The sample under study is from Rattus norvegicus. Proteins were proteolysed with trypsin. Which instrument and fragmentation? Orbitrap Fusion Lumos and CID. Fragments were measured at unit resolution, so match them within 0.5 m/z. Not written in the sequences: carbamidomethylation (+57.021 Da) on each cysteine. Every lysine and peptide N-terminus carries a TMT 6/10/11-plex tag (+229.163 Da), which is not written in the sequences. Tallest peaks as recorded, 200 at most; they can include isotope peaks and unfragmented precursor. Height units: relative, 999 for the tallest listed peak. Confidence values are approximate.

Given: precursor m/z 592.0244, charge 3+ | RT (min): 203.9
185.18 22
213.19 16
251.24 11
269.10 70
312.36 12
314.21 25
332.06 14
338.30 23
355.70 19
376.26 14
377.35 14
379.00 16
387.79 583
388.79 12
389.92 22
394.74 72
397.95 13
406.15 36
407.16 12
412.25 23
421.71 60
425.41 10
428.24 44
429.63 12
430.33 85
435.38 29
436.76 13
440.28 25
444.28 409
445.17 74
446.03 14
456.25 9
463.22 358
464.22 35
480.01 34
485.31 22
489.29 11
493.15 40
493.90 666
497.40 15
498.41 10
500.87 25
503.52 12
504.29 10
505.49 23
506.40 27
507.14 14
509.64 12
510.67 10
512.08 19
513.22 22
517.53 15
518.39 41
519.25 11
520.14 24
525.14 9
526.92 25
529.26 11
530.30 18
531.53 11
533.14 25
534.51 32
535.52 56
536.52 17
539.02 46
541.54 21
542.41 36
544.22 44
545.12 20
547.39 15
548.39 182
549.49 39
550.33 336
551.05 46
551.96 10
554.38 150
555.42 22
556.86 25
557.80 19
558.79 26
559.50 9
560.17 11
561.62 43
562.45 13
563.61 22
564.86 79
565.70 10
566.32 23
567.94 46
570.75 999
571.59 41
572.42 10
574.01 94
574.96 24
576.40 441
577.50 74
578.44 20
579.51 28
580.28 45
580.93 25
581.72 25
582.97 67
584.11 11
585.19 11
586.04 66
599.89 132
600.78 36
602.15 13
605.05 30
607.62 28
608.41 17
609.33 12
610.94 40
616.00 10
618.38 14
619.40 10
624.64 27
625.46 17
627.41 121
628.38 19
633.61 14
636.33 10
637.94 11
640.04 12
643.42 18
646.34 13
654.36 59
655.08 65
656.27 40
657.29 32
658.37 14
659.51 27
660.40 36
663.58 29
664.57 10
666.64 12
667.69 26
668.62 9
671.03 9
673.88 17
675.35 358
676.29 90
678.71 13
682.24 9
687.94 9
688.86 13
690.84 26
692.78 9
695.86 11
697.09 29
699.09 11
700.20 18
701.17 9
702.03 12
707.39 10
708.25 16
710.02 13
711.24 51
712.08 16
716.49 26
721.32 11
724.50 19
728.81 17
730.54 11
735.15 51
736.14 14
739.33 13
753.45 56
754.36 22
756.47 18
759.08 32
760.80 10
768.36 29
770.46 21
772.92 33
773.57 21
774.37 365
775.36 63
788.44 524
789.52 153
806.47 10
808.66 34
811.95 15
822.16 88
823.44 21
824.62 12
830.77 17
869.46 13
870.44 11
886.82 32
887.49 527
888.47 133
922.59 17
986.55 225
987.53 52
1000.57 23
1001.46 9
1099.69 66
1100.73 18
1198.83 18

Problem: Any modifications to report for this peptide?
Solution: Yes, the peptide has oxidation on M5.

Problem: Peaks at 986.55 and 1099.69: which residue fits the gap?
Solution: The gap equals 113.14 and corresponds to leucine or isoleucine (L/I), which has a residue mass of 113.08.

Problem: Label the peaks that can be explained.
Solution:
269.10 → y2 +HL
406.15 → y3 +H
463.22 → y4 +G
576.40 → y5 +L
675.35 → y6 +V
788.44 → y7 +I
394.74 → y7++
444.28 → y8++ +V
1000.57 → y9 +I
574.01 → y10++ +M(+15.99)
627.41 → b4
774.37 → b5 +M(+15.99)
387.79 → b5++
986.55 → b7 +IV
493.90 → b7++
1099.69 → b8 +I
550.33 → b8++
599.89 → b9++ +V
753.45 → b12++ +LGH
822.16 → b13++ +H
548.39 → b13+++
887.49 → y8 or b6
407.16 → y3 isotope
464.22 → y4 isotope
577.50 → y5 isotope
628.38 → b4 isotope
676.29 → y6 isotope
775.36 → b5 isotope
789.52 → y7 isotope
987.53 → b7 isotope
1001.46 → y9 isotope
1100.73 → b8 isotope

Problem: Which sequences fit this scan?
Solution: LLGNM(+15.99)IVIVLGHHL - high

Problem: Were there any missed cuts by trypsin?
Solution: Zero.